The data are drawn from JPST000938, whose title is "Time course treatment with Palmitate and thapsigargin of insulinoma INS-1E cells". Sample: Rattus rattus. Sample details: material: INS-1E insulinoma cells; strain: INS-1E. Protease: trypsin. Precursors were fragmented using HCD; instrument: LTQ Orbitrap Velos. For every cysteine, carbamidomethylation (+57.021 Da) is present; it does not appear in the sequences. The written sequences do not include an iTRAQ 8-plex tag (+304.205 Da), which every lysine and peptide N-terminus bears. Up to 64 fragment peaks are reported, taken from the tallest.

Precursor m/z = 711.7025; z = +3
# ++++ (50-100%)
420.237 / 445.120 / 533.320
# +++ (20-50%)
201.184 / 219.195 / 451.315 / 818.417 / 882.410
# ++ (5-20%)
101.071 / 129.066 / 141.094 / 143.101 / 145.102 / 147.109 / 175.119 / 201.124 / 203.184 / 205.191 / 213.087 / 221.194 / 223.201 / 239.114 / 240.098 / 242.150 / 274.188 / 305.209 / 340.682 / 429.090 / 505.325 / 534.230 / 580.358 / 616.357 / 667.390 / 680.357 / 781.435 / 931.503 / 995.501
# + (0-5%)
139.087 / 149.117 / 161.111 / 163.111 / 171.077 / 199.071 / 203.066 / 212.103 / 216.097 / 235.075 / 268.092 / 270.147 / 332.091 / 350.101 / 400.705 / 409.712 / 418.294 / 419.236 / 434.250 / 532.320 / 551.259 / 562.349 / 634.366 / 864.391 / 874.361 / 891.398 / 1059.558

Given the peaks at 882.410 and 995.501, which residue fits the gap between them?
The distance between the peaks is 113.091, which fits the residue mass of leucine or isoleucine (L/I), 113.084.

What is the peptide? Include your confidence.
#1 DIM(ox)SDLQQTNSEK - very high, 99%

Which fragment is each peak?
451.315 (y(1)), 580.358 (y(2)), 667.390 (y(3)), 781.435 (y(4)), 420.237 (b(1)), 533.320 (b(2)), 680.357 (b(3)), 882.410 (b(5)), 995.501 (b(6)), 562.349 (y(2)-H2O), 616.357 (b(3)-CH4SO), 818.417 (b(5)-CH4SO), 931.503 (b(6)-CH4SO), 1059.558 (b(7)-CH4SO), 505.325 (a(2)), 332.091 (internal M(ox)SD-H2O), 350.101 (internal M(ox)SD), 101.071 (Imm-Q), 305.209 (whole tag)

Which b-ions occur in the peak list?
b1, b2, b3, b5 and b6.

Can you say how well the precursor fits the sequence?
Expected m/z 711.7033; deviation -1.1 ppm.

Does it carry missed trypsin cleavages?
It has none.

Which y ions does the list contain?
y1, y2, y3 and y4.